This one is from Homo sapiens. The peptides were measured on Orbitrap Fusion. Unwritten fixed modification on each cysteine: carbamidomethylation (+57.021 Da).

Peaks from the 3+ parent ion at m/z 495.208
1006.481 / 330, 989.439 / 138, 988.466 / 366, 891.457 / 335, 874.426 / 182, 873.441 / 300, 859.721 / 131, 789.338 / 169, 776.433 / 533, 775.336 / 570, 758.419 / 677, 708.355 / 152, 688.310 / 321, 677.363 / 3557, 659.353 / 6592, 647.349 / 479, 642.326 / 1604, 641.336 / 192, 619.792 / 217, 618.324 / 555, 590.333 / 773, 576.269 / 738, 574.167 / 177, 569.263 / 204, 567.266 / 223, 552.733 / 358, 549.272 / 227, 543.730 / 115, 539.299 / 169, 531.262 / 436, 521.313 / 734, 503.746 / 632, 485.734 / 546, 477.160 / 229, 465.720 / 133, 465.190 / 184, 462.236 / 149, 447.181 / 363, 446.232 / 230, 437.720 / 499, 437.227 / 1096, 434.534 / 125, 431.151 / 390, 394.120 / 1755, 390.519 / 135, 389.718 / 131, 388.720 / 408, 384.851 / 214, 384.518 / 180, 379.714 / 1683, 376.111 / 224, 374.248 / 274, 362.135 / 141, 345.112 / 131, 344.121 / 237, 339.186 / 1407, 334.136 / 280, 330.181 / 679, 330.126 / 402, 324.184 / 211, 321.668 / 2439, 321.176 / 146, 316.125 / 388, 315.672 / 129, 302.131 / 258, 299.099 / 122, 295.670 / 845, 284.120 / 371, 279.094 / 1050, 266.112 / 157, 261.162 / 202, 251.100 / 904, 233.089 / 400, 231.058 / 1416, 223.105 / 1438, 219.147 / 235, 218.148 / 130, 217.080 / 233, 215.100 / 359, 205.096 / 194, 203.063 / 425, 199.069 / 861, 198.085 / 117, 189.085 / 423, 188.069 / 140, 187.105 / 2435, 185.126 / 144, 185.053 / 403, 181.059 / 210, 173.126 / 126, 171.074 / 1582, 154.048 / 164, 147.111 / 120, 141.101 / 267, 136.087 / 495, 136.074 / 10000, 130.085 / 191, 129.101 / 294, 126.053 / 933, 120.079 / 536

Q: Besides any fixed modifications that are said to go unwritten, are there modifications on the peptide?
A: Yes, phosphorylation on S8.

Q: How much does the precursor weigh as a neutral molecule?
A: 1482.602 Da, calculated as (m/z − 1.00728) × 3.

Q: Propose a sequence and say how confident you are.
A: ESYDDVSS[Phospho]FRAK, almost certain, 99%

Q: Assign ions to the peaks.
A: imm. F (120.079), y1-H2O (129.101), y1-NH3 (130.085), imm. Y (136.074), y1 (147.111), a2 (189.085), b2-H2O (199.069), b2 (217.080), y2 (218.148), y4^2 (261.162), int DVS-H2O (284.120), y5-H3PO4^2 (295.670), int DVS (302.131), int DDV (330.126), y6-H3PO4^2 (339.186), b3-H2O (362.135), y3 (374.248), y7-H3PO4^2 (388.720), int YDD (394.120), y8-H3PO4^2 (446.232), b4-H2O (477.160), y9-H3PO4^2 (503.746), y4 (521.313), y9-H2O^2 (543.730), y9^2 (552.733), y5-H3PO4 (590.333), y6-H3PO4 (677.363), y5 (688.310), y6 (775.336), y7-H3PO4 (776.433), y8-H3PO4 (891.457), y8 (989.439), y9-H3PO4 (1006.481)